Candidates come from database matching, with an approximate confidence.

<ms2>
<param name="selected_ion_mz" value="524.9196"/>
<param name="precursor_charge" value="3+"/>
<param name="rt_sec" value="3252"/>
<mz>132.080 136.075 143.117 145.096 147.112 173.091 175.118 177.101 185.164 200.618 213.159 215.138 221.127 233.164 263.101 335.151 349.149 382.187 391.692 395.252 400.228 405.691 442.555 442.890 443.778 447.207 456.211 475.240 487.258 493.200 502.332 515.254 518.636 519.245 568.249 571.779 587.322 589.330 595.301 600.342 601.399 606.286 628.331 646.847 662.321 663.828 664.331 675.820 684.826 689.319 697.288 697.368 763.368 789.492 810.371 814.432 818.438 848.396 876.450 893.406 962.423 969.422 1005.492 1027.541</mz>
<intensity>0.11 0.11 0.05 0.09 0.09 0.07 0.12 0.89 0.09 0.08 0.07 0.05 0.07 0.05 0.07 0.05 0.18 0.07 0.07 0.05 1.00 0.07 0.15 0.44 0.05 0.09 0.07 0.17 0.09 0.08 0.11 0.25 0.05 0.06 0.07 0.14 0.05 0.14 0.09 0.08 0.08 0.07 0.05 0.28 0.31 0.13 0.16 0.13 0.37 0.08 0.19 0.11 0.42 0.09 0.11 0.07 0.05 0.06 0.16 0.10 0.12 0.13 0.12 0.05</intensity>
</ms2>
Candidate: (+57.02)-FPEHELTFDPQR 80%
Matched peaks: 400.228 y3; 177.101 a1; 763.368 y6; 684.826 y11 2+; 662.321 y5; 515.254 y4; 697.288 b5; 349.149 b5 2+; 876.450 y7; 571.779 y9 2+; 675.820 y11-H2O 2+; 1005.492 y8; 175.118 y1; 810.371 b6; 893.406 b7-H2O; 447.207 b7-H2O 2+; 200.618 y3 2+; 493.200 int(PEHE); 568.249 b4; 382.187 y6 2+; 456.211 b7 2+; 405.691 b6 2+; 606.286 int(PEHEL); 263.101 int(FD); 519.245 precursor-NH3 3+; 215.138 int(LT)

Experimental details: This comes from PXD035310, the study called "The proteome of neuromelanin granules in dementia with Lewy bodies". Sample origin: Homo sapiens. Protease: trypsin. Instrument = Orbitrap Fusion Lumos; fragmentation = HCD.